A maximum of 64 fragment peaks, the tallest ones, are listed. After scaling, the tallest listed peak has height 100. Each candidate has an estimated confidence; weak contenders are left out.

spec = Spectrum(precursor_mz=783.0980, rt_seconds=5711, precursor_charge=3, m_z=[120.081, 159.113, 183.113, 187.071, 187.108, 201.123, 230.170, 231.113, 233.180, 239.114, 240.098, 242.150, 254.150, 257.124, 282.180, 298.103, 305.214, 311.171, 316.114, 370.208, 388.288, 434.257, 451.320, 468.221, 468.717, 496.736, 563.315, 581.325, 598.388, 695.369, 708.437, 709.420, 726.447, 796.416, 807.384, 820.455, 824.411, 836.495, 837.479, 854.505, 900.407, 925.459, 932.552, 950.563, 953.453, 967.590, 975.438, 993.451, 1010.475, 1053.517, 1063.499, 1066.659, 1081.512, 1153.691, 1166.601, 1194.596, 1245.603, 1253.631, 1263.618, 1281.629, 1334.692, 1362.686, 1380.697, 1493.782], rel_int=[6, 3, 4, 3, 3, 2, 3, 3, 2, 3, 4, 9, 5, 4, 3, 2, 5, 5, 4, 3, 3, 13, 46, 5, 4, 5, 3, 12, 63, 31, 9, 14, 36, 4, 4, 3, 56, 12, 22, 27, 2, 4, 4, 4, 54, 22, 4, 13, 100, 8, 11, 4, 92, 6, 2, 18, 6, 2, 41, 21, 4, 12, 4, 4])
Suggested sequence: (+304.21)-EFNEEGALSVLQQFK(+304.21) - 0.99
Molecular formula: C94[13C]14H169N21[15N]4O32; Precursor mass error: +0.2 ppm; Share of listed intensity explained: 92%; Bonds covered: 14 of 14; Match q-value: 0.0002; Neutral mass: 2346.272 Da; Residues whose order the peaks leave open: none
Annotated peaks: 120.081 (imm. F), 159.113 (internal SV-CO), 183.113 (internal LS-H2O), 187.071 (internal EG), 187.108 (internal SV), 201.123 (internal LS), 242.150 (internal LQ), 257.124 (internal QQ), 298.103 (internal EEG-H2O), 305.214 (intact tag), 316.114 (internal EEG), 370.208 (internal LQQ), 434.257 (b(1)+), 451.320 (y(1)+), 563.315 (b(2)-H2O+), 581.325 (b(2)+), 598.388 (y(2)+), 695.369 (b(3)+), 708.437 (y(3)-H2O+), 709.420 (y(3)-NH3+), 726.447 (y(3)+), 796.416 (a(4)+), 807.384 (b(4)-NH3+), 824.411 (b(4)+), 836.495 (y(4)-H2O+), 837.479 (y(4)-NH3+), 854.505 (y(4)+), 925.459 (a(5)+), 950.563 (y(5)-NH3+), 953.453 (b(5)+), 967.590 (y(5)+), 993.451 (b(6)-NH3+), 1010.475 (b(6)+), 1053.517 (a(7)+), 1063.499 (b(7)-H2O+), 1066.659 (y(6)+), 1081.512 (b(7)+), 1153.691 (y(7)+), 1166.601 (a(8)+), 1194.596 (b(8)+), 1253.631 (a(9)+), 1263.618 (b(9)-H2O+), 1281.629 (b(9)+), 1362.686 (b(10)-H2O+), 1380.697 (b(10)+), 1493.782 (b(11)+)

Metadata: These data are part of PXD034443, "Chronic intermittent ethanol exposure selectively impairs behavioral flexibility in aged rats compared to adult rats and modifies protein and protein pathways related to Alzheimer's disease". Sample from Rattus norvegicus. The sample was digested using trypsin. Tandem mass spectra were obtained on Q Exactive HF.